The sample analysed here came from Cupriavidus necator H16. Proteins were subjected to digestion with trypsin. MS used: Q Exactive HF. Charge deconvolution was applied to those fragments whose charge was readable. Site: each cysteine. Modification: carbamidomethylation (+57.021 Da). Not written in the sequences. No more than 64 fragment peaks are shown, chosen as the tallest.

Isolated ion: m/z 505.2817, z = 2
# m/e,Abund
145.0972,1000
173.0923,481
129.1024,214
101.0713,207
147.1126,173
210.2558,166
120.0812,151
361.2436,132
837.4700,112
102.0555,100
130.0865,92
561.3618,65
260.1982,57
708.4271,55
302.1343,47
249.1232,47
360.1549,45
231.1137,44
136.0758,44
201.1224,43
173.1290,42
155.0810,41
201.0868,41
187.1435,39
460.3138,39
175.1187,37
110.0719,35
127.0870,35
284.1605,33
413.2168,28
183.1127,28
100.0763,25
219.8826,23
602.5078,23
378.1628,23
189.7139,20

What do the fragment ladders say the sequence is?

Precursor record: m/z 505.2817 | charge 2+ | neutral mass 1008.549 Da.

y series, C-terminal residue first, counted from water plus a proton (19.018):
y1 147.1126: +128.0948 = K
y2 260.1982: +113.0856 = L/I
y3 361.2436: +101.0454 = T
y4 460.3138: +99.0702 = V
y5 561.3618: +101.0480 = T
y6 708.4271: +147.0653 = F
y7 837.4700: +129.0429 = E
From the final y ion to the full peptide (MH+): 172.09 = maybe A + T; order not shown

b-ion ladder, read starting at the N-terminus, from a single proton (1.007):
b2 173.0923: +172.0850 = maybe A + T; order not shown
b3 302.1343: +129.0420 = E

So far the sequence reads [gap 172.0850]EFTVTLK, with masses in place of the unread parts. Any L could be I.

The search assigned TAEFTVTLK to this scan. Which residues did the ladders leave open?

TA accounts for the 172.0850 gap (calc. 172.085).
Its calculated mass is 1008.549 Da, and the precursor gives 1008.549.

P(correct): 99%
Fragment annotation: 145.0972 a2, 173.0923 b2, 129.1024 y1-18, 147.1126 y1, 120.0812 immonium F, 361.2436 y3, 837.4700 y7, 102.0555 immonium E, 130.0865 y1-17, 561.3618 y5, 260.1982 y2, 708.4271 y6, 302.1343 b3, 249.1232 int FT, 360.1549 int EFT-18, 231.1137 int FT-18, 201.1224 int TV, 173.1290 int TV-28, 155.0810 b2-18, 201.0868 int AE, 460.3138 y4, 183.1127 int TV-18, 378.1628 int EFT